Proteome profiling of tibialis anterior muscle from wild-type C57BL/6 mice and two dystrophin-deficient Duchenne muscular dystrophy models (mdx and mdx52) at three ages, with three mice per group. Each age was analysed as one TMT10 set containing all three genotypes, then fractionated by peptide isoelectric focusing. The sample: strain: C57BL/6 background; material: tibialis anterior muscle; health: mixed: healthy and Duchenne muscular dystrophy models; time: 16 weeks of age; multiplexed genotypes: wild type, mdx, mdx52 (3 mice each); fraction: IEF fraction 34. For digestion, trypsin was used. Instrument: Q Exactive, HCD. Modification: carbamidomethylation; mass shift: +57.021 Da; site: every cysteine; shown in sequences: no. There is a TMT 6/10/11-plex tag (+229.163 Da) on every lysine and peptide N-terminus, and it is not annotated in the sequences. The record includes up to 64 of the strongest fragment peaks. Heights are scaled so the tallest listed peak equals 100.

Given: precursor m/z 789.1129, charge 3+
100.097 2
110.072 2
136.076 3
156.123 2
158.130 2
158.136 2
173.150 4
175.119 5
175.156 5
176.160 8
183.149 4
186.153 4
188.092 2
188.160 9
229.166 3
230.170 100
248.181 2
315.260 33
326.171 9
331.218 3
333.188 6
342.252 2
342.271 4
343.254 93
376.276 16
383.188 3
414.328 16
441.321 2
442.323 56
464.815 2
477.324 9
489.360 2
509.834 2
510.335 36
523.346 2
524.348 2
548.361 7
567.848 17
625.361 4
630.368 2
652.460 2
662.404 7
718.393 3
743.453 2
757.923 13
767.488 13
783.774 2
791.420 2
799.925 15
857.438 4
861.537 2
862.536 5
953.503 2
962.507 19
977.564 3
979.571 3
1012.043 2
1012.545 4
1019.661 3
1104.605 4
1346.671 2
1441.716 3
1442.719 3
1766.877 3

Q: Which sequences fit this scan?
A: LVPLDYGEDDKNATK
Confidence: 0.99

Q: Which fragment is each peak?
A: [(376.276, "y1"), (477.324, "y2"), (548.361, "y3"), (662.404, "y4"), (1019.661, "y5"), (510.335, "y5++"), (567.848, "y6++"), (625.361, "y7++"), (718.393, "y9++"), (799.925, "y10++"), (857.438, "y11++"), (962.507, "y13++"), (1012.043, "y14++"), (343.254, "b1"), (442.323, "b2"), (652.460, "b4"), (767.488, "b5"), (1346.671, "b10"), (791.420, "y10-NH3++"), (953.503, "y13-H2O++"), (315.260, "a1"), (414.328, "a2"), (326.171, "internal PLD"), (136.076, "Y immonium"), (230.170, "whole tag"), (1012.545, "y14++ iso1")]

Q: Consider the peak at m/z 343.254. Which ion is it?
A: Peak at m/z 343.254, assigned b1: the first residue (L), charge 1+.

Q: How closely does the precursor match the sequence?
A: The calculated m/z comes out at 789.1121, for an error of +1.0 ppm.

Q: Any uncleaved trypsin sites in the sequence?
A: Yes: after K11 (1 in all).